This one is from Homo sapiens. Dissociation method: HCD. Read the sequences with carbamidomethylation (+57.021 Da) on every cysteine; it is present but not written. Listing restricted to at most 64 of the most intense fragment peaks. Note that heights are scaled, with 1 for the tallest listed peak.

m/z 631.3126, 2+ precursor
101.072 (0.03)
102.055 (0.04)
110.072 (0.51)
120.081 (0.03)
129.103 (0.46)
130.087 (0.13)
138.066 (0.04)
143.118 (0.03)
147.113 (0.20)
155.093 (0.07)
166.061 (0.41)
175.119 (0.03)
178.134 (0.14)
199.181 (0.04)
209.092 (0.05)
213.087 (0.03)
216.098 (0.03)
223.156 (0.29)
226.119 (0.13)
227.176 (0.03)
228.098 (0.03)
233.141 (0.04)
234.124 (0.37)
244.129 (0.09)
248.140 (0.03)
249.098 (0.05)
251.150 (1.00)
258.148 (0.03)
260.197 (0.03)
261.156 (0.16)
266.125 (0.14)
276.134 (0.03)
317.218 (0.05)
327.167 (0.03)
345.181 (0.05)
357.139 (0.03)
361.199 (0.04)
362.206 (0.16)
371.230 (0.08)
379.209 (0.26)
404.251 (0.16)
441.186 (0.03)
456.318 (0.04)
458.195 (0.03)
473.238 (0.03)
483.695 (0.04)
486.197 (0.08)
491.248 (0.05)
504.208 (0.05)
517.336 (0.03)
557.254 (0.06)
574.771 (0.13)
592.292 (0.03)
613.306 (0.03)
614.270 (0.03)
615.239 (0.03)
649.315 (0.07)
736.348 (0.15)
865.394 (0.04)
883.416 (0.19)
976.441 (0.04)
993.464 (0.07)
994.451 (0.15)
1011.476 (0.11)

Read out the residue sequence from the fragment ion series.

Converting the precursor at m/z 631.3126 (2+) to neutral mass gives 1260.611 Da.

y-ion ladder, read starting at the C-terminus, from H2O plus a proton (19.018):
y1 147.113: +128.095 = K
y2 261.156: +114.043 = N
y3 362.206: +101.050 = T
y4 491.248: +129.042 = E
y5 592.292: +101.044 = T
y6 649.315: +57.023 = G
y7 736.348: +87.033 = S
y8 883.416: +147.068 = F
y9 1011.476: +128.060 = Q
MH+ - last y ion: 250.14 = tentatively H + L/I, order unknown

From the N-terminus, the b series, with one proton (1.007) as its origin:
b2 251.150: +250.143 = tentatively H + L/I, order unknown
b3 379.209: +128.059 = Q
b5 613.306: +234.097 = tentatively A + Y, or F + S, or H + P, order unknown

What the steps support is <250.143>QFSGTETNK; they leave the rest open.

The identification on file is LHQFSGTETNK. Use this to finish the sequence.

250.143: LH, 250.143 by calculation
Its calculated mass is 1260.610 Da, and the precursor gives 1260.611.

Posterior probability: 0.99
Peaks accounted for: 147.11 y1; 261.16 y2; 362.21 y3; 491.25 y4; 592.29 y5; 649.32 y6; 736.35 y7; 883.42 y8; 1011.48 y9; 574.77 y10^2; 251.15 b2; 379.21 b3; 613.31 b5; 129.10 y1-18; 130.09 y1-17; 244.13 y2-17; 345.18 y3-17; 473.24 y4-18; 993.46 y9-18; 994.45 y9-17; 233.14 b2-18; 361.20 b3-18; 223.16 a2; 216.10 int. TN; 248.14 int. QF-28; 266.13 int. HQ; 276.13 int. QF; 101.07 imm Q; 102.06 imm E; 110.07 imm H; 120.08 imm F